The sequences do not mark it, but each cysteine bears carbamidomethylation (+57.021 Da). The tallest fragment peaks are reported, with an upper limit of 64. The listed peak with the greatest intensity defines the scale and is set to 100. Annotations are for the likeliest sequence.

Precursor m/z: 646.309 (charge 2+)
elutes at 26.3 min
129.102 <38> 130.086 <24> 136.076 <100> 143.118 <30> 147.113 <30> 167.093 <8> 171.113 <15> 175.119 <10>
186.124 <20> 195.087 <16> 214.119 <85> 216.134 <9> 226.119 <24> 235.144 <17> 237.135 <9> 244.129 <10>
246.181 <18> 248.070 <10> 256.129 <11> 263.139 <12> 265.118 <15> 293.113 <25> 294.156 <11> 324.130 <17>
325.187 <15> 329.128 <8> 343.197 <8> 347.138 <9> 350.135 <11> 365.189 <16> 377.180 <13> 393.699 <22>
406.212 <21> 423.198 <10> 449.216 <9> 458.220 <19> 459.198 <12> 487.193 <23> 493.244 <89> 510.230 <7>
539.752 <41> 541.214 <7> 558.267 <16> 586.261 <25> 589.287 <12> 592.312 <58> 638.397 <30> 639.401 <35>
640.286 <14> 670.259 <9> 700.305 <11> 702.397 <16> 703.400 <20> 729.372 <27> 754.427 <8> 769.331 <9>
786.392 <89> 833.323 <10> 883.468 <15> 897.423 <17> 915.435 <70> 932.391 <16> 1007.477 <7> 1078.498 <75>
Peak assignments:
129.102	y1-H2O
130.086	y1-NH3
136.076	imm Y
147.113	y1
167.093	int GH-CO
186.124	a2
195.087	int GH
214.119	b2
235.144	int VY-CO
237.135	int HV
246.181	y2
248.070	int SC
263.139	int VY
265.118	int YE-CO
293.113	int YE
294.156	int GHV
324.130	int EGH
329.128	int VSC-H2O
347.138	int VSC
350.135	int YEG
365.189	y6 2+
377.180	b3
393.699	y7 2+
406.212	y3
423.198	int EGHV
449.216	y8-H2O 2+
458.220	y8 2+
487.193	int YEGH
493.244	y4
539.752	y9 2+
589.287	y10 2+
592.312	y5
700.305	b6
729.372	y6
786.392	y7
897.423	y8-H2O
915.435	y8
1078.498	y9
Assignment: (+43.01)-AVYEGHVSCVK (99%)
Molecular formula: C55H86N16O18S
Theoretical neutral mass: 1290.6027 Da
Explained intensity: 74%
Cleavages seen: 10 of 10
Protein: Myotrophin (MTPN, P58546)
Organism: Homo sapiens
Residues whose order the peaks leave open: none

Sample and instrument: This sample is of Homo sapiens origin. The sample: clinical group: histologically normal; time: adult; material: natural killer cells; extract: basic reversed-phase peptide fractionation; method: basic reversed-phase fractionation, LTQ Orbitrap Elite; fraction: 20. The method of fragmentation was HCD.